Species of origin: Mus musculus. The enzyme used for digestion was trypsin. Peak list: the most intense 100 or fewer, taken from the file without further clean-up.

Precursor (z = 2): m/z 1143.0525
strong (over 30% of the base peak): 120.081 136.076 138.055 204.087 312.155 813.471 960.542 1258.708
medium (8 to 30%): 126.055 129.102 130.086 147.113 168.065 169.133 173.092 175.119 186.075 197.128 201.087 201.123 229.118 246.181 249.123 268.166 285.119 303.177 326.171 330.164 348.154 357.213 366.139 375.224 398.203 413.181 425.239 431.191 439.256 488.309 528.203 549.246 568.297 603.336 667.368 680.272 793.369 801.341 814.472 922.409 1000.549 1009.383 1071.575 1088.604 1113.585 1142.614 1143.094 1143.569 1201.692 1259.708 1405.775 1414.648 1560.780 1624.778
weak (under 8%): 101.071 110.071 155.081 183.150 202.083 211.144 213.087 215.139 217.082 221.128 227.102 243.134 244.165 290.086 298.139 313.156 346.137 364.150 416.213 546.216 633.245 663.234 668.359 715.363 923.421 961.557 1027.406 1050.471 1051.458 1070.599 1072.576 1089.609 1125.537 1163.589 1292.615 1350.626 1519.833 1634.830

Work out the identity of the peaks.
[(147.113, "y1 +K"), (246.181, "y2 +V"), (375.224, "y3 +E"), (488.309, "y4 +L"), (603.336, "y5 +D"), (813.471, "y7 +PL"), (960.542, "y8 +F"), (1088.604, "y9 +Q"), (1201.692, "y10 +I"), (1258.708, "y11 +G"), (1405.775, "y12 +F"), (1519.833, "y13 +N"), (1634.830, "y14 +D"), (201.087, "b2 +EA"), (348.154, "b3 +F"), (1027.406, "b9"), (129.102, "y1-18"), (130.086, "y1-17"), (357.213, "y3-18"), (1070.599, "y9-18"), (1071.575, "y9-17"), (431.191, "b4-18"), (546.216, "b5-18"), (633.245, "b6-18"), (1009.383, "b9-18"), (173.092, "a2"), (183.150, "int(PL-28)"), (201.123, "int(LD-28)"), (211.144, "int(PL)"), (215.139, "int(LE-28)"), (217.082, "int(TD)"), (221.128, "int(FT-28)"), (229.118, "int(LD)"), (243.134, "int(LE)"), (249.123, "int(FT)"), (326.171, "int(PLD)"), (364.150, "int(FTD)"), (439.256, "int(PLDL)"), (568.297, "int(PLDLE)"), (667.368, "int(PLDLEV)"), (101.071, "Imm-Q"), (120.081, "Imm-F"), (814.472, "y7 13C"), (1072.576, "y9-17 13C"), (1089.609, "y9 13C"), (1259.708, "y11 13C")]

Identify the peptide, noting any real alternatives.
EAFTDSDNFGIQFPLDLEVK (0.99)

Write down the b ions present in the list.
b2, b3 and b9.

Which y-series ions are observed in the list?
y1, y2, y3, y4, y5, y7, y8, y9, y10, y11, y12, y13 and y14.